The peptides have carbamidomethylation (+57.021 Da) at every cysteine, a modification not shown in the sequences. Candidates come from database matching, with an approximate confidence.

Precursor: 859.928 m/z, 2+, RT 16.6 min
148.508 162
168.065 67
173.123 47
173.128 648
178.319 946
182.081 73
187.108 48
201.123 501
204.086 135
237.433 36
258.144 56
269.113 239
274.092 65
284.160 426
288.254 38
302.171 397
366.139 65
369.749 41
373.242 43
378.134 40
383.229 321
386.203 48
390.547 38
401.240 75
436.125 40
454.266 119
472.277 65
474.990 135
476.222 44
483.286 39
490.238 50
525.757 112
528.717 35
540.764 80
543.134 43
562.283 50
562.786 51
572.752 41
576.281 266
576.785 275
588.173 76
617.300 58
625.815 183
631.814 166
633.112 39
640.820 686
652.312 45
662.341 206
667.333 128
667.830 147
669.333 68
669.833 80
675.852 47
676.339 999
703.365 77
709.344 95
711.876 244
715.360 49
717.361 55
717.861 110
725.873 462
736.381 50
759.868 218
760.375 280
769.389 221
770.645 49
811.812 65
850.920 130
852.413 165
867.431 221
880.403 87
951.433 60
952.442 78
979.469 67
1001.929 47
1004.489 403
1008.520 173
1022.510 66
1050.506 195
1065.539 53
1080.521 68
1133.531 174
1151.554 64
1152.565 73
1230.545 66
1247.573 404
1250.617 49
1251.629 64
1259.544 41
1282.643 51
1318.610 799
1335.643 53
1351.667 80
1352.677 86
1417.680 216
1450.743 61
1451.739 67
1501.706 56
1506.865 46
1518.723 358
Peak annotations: y1 +Y (182.081), y2 +S (269.113), y8 (867.431), y9 +H (1004.489), y10 +E (1133.531), y11 +N (1247.573), y12 +A (1318.610), y13 +V (1417.680), y13++ (709.344), y14 +T (1518.723), y14++ (759.868), b2 +TV (201.123), b3 +T (302.171), b4 +V (401.240), b5 +A (472.277), b7 +NE (715.360), b8 +H (852.413), b9 +R (1008.520), b10 +G (1065.539), b11 +S (1152.565), b12++ +Q (640.820), b13 +A (1351.667), b13++ (676.339), b14 +V (1450.743), b14++ (725.873), b15++ +S (769.389), y11-NH3 (1230.545), y14-NH3 (1501.706), b3-H2O (284.160), b4-H2O (383.229), b5-H2O (454.266), b12-H2O++ (631.814), b13-H2O++ (667.333), b13-NH3++ (667.830), b14-NH3++ (717.361), a2 (173.128), a4 (373.242), prec-H2O++ (850.920), int VS (187.108), int AVS (258.144), int TVAN (386.203), y14++ iso1 (760.375), b13 iso1 (1352.677), b14 iso1 (1451.739)
Assignment: TVTVANEHRGSQAVSY
Conf.: confident, 99%
Modified residues: none
Molecular formula: C72H115N23O26
Monoisotopic mass: 1717.8384 Da
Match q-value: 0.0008
Observed mass: 1717.841 Da

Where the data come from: The specimen is from Homo sapiens. Conditions of this sample: method: Orbitrap Fusion Lumos, chymotrypsin digest, EThcD. Protease for the digest: chymotrypsin. The peptide ions were fragmented by HCD.